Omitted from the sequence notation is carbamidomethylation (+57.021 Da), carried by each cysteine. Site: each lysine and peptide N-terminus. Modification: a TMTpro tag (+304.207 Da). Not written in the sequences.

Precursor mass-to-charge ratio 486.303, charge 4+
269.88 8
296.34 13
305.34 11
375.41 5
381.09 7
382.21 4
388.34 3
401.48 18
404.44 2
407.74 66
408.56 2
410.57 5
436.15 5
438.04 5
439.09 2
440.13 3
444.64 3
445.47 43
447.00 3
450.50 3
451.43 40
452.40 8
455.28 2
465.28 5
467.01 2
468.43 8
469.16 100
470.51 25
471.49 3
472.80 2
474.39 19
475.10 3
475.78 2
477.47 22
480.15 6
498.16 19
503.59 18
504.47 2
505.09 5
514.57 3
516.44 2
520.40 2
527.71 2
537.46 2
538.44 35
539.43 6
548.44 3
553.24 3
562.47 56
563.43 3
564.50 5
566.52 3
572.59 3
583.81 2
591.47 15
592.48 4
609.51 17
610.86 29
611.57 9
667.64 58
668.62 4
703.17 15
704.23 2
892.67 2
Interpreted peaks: {"451.43": "y(1) +K", "538.44": "y(2) +S", "269.88": "y(2)²⁺", "609.51": "y(3) +A", "305.34": "y(3)²⁺", "410.57": "y(5)²⁺ +PL", "503.59": "y(7)²⁺ +AD", "562.47": "b(5)²⁺", "610.86": "b(6)²⁺ +P", "667.64": "b(7)²⁺ +L", "703.17": "b(8)²⁺ +A", "591.47": "y(3)-H2O", "401.48": "y(5)-H2O²⁺", "452.40": "y(1) isotope", "539.43": "y(2) isotope"}
Possible identities:
  KEAADPLASK [99%]
Chemical formula: C68[13C]21H151N15[15N]6O25; Calculated mass: 1941.1717 Da; Matched intensity: 43%; Backbone bonds with an ion: 6 of 9; Protein match: Coatomer subunit beta (COPB1, P53618); Protein positions: 703-712; Protein's organism: Homo sapiens; Precursor neutral mass: 1941.183 Da

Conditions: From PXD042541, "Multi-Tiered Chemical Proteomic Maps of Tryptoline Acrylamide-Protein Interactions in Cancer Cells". The sample was taken from Homo sapiens. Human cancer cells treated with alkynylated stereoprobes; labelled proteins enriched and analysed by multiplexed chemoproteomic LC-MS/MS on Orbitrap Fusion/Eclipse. Recorded for this sample: strain: Ramos; material: cells. The enzyme used for digestion was trypsin. Ion dissociation was performed by CID. The fragment scans are low resolution (about ±0.5 m/z).